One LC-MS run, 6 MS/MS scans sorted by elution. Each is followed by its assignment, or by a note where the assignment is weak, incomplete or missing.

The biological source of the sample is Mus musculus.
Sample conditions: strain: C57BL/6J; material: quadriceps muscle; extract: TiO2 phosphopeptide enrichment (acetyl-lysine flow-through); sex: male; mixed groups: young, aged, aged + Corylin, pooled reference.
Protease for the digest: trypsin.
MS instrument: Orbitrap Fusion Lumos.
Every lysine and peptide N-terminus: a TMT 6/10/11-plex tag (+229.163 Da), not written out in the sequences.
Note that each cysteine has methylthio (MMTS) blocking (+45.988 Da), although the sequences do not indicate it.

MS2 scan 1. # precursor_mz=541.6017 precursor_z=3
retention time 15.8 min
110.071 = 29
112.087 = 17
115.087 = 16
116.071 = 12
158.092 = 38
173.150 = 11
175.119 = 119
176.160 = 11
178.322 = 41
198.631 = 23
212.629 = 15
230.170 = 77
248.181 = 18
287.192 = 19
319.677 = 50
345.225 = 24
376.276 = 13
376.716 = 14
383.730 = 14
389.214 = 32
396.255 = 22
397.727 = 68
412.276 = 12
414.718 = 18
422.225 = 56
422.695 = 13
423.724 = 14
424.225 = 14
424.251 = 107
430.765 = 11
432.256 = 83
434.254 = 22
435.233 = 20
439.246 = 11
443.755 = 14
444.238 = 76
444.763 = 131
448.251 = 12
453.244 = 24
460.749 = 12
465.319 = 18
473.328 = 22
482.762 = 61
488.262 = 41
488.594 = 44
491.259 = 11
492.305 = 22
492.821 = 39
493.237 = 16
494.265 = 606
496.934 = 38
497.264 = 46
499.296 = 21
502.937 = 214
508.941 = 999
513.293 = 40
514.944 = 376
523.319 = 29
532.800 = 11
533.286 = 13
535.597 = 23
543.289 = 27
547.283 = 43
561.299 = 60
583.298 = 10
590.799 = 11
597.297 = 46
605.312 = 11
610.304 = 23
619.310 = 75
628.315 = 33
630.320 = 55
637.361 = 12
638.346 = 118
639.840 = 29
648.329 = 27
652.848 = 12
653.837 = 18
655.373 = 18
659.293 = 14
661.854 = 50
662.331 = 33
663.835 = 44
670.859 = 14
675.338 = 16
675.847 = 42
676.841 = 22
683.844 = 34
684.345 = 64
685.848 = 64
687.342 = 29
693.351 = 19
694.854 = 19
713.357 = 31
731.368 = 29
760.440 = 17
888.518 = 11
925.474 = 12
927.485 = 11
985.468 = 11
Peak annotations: 508.941 -> p-H3PO4+++, 175.119 -> y1, 638.346 -> b4, 424.251 -> b2, 432.256 -> y4, 230.170 -> cleaved tag, 444.238 -> y8-H3PO4++, 619.310 -> b10-H3PO4++, 397.727 -> b5++, 482.762 -> b7-H3PO4++, 561.299 -> y5, 630.320 -> y6-H3PO4, 319.677 -> b4++, 547.283 -> b8-H3PO4++, 675.847 -> b11-H3PO4++, 158.092 -> y1-NH3, 389.214 -> b5-NH3++, 731.368 -> y7-H3PO4, 523.319 -> b3, 110.071 -> imm(H), 543.289 -> y5-H2O, 345.225 -> y3, 535.597 -> p-H2O+++, 396.255 -> a2, 287.192 -> b1, 112.087 -> imm(R-NH3), 212.629 -> b2++, 659.293 -> b10-H2O++, 448.251 -> b6++, 590.799 -> b9-H3PO4++, 439.246 -> b6-H2O++
Proposed peptide: GHVDRTS[Phospho]ESGLR
Confidence in the match: weak
Could also be: GHVDRT[Phospho]SESGLR [weak]
Organism: Mus musculus

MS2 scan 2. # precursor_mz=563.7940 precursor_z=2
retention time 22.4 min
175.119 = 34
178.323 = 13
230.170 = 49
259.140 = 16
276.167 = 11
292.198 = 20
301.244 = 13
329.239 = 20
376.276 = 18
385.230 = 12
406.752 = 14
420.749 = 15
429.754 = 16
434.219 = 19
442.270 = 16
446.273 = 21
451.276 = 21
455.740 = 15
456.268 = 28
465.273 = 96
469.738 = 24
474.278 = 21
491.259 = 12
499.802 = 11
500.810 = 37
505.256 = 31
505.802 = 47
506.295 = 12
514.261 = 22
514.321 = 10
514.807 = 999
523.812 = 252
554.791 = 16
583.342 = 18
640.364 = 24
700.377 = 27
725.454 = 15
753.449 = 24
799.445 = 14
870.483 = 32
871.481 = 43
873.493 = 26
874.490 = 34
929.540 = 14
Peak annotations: 514.807 -> p-H3PO4++, 230.170 -> cleaved tag, 175.119 -> y1, 700.377 -> y7-H3PO4, 753.449 -> b6-H3PO4, 640.364 -> b5-H3PO4, 446.273 -> y4, 329.239 -> b1, 583.342 -> b4-H3PO4, 259.140 -> y2-NH3, 554.791 -> p-H2O++, 301.244 -> a1, 276.167 -> y2, 514.321 -> b3
Proposed peptide: VANS[Phospho]GITR
Confidence in the match: strong
Could also be: nothing close
Molecular formula: C41[13C]4H81N13[15N]O17P | Calculated monoisotopic mass: 1125.5746 Da | Bond coverage: 5 of 7 | Organism: Mus musculus

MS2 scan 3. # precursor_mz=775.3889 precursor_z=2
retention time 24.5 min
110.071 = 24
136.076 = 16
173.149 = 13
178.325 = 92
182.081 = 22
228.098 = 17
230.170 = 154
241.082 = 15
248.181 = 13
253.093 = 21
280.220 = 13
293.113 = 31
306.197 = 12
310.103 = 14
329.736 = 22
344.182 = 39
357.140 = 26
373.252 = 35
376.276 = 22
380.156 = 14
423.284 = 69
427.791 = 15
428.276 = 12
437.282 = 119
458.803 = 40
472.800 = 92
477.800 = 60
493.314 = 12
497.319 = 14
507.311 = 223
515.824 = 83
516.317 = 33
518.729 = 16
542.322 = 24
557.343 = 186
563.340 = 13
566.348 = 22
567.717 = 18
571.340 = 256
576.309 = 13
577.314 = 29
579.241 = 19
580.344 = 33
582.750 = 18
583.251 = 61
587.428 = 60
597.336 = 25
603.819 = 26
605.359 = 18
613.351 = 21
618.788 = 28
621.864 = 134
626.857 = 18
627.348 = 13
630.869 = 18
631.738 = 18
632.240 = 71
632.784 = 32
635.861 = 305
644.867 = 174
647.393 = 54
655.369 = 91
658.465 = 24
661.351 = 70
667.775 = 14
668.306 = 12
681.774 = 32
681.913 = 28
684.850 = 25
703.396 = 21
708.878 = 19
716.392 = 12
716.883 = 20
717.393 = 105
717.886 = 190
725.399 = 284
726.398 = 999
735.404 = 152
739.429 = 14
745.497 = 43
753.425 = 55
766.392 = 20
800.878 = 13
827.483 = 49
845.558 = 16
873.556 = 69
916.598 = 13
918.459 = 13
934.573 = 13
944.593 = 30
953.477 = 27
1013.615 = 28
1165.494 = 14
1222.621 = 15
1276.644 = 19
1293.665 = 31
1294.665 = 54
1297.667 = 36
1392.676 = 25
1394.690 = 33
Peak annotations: 726.398 -> p-H3PO4++, 635.861 -> b8-H3PO4++, 571.340 -> b7-H3PO4++, 507.311 -> b6-H3PO4++, 230.170 -> cleaved tag, 437.282 -> b4++, 472.800 -> b5++, 873.556 -> b4, 587.428 -> b1, 745.497 -> b3, 293.113 -> y2-H2O, 944.593 -> b5, 1013.615 -> b6-H3PO4, 684.850 -> b8++, 658.465 -> b2, 182.081 -> y1, 579.241 -> y5-H3PO4, 845.558 -> a4, 136.076 -> imm(Y), 1222.621 -> b7-NH3, 916.598 -> a5, 428.276 -> b4-H2O++
Proposed peptide: KASQAS[Phospho]QEY
Confidence in the match: very strong
Could also be: nothing close
Molecular formula: C58[13C]8H107N14[15N]2O24P | Calculated monoisotopic mass: 1548.7591 Da | Bond coverage: 6 of 8 | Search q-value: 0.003 | Organism: Mus musculus

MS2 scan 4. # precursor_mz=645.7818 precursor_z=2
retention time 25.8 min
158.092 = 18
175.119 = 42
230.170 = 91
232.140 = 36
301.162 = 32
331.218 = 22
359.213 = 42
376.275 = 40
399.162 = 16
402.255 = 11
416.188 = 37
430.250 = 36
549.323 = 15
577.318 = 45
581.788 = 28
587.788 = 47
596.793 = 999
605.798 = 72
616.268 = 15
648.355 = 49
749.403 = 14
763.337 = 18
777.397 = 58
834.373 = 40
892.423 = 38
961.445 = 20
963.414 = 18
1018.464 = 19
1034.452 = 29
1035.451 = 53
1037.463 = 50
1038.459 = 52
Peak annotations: 596.793 -> p-H3PO4++, 230.170 -> cleaved tag, 777.397 -> b5, 648.355 -> b4, 577.318 -> b3, 175.119 -> y1, 359.213 -> b1, 834.373 -> y8-H3PO4, 892.423 -> b6, 416.188 -> y4-H3PO4, 430.250 -> b2, 232.140 -> y2, 301.162 -> y3-H3PO4, 331.218 -> a1, 961.445 -> b7-H3PO4, 1018.464 -> b8-H3PO4, 763.337 -> y7-H3PO4, 158.092 -> y1-NH3, 616.268 -> y6-H3PO4, 549.323 -> a3, 749.403 -> a5, 402.255 -> a2
Proposed peptide: EAFAEDS[Phospho]GR
Confidence in the match: very strong
Could also be: nothing close
Molecular formula: C48[13C]4H81N13[15N]O22P | Calculated monoisotopic mass: 1289.5492 Da | Bond coverage: 8 of 8 | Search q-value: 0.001 | Organism: Mus musculus

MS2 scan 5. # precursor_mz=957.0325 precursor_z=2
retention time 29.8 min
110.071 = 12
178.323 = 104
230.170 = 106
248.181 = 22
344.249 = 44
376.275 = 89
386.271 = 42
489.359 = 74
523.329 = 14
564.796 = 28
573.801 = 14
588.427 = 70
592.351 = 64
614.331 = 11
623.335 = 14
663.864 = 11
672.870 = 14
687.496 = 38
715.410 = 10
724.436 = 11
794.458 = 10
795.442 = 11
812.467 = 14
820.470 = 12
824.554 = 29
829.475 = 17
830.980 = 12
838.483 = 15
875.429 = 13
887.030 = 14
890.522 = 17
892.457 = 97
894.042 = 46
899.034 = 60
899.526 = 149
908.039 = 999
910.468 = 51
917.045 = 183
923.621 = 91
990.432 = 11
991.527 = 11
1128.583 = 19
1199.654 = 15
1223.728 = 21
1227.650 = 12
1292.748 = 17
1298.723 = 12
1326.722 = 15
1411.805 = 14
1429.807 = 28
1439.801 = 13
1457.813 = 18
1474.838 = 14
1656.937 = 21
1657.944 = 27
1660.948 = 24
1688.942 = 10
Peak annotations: 908.039 -> p-H3PO4++, 230.170 -> cleaved tag, 892.457 -> b6-H3PO4, 923.621 -> y6, 376.275 -> y1, 489.359 -> y2, 588.427 -> y3, 592.351 -> b3-H3PO4, 386.271 -> b1, 687.496 -> y4, 824.554 -> y5, 1429.807 -> y11-H3PO4, 564.796 -> b8-H3PO4++, 1223.728 -> y9, 1128.583 -> b8-H3PO4, 1292.748 -> y10-H3PO4, 1326.722 -> b10-H3PO4, 523.329 -> b2, 1439.801 -> b11-H3PO4, 1227.650 -> b9-H3PO4, 110.071 -> imm(H), 991.527 -> b7-H3PO4, 663.864 -> b10-H3PO4++, 614.331 -> b9-H3PO4++, 990.432 -> b6, 715.410 -> y11-H3PO4++
Proposed peptide: RHS[Phospho]GQDVHVVLK
Confidence in the match: very strong
Could also be: nothing close
Molecular formula: C75[13C]8H140N23[15N]2O24P | Calculated monoisotopic mass: 1912.0450 Da | Bond coverage: 9 of 11 | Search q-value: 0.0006 | Organism: Mus musculus

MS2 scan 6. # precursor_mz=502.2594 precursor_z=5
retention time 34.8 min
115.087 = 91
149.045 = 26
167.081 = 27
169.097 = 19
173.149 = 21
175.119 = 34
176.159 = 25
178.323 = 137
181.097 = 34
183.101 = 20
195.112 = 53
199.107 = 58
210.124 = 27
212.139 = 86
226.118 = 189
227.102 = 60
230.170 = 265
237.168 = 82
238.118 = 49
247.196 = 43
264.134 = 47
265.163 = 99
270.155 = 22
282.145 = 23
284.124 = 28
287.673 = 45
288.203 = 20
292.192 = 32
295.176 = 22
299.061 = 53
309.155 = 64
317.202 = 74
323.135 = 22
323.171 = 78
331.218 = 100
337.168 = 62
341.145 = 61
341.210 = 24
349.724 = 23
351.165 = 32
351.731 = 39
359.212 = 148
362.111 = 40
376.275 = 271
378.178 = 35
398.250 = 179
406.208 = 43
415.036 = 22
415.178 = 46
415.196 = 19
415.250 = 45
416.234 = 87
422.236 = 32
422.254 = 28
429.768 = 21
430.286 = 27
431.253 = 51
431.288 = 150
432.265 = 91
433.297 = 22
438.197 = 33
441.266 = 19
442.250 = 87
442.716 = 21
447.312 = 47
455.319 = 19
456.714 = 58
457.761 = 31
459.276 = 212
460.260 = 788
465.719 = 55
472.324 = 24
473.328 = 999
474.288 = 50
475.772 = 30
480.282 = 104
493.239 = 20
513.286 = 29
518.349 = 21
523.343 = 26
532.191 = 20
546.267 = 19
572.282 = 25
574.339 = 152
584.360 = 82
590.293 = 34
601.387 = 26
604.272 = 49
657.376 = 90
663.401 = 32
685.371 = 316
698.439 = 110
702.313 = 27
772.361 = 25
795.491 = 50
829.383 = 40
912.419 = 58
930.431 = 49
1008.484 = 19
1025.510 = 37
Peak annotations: 473.328 -> y2, 460.260 -> b2, 685.371 -> b4, 376.275 -> y1, 230.170 -> cleaved tag, 226.118 -> PQ internal, 398.250 -> y5++, 359.212 -> b1, 698.439 -> y4, 331.218 -> a1, 432.265 -> a2, 657.376 -> a4, 442.250 -> b2-H2O, 237.168 -> y2++, 584.360 -> y3-NH3, 323.171 -> PQP internal, 309.155 -> GGPP internal, 341.145 -> PEGG internal, 227.102 -> PE internal, 199.107 -> TP internal, 195.112 -> PP internal, 795.491 -> y5, 362.111 -> PPS[Phospho] internal, 1025.510 -> b8, 181.097 -> TP-H2O internal, 438.197 -> PEGGP internal, 284.124 -> PEG internal, 601.387 -> y3, 341.210 -> y4-NH3++, 349.724 -> y4++, 1008.484 -> b8-NH3, 455.319 -> y2-H2O, 169.097 -> PA internal
Proposed peptide: ETPQPEGGPPS[Phospho]PAGTPPQPK
Confidence in the match: moderate
Could also be: ETPQPEGGPPSPAGT[Phospho]PPQPK [very weak]
Organism: Mus musculus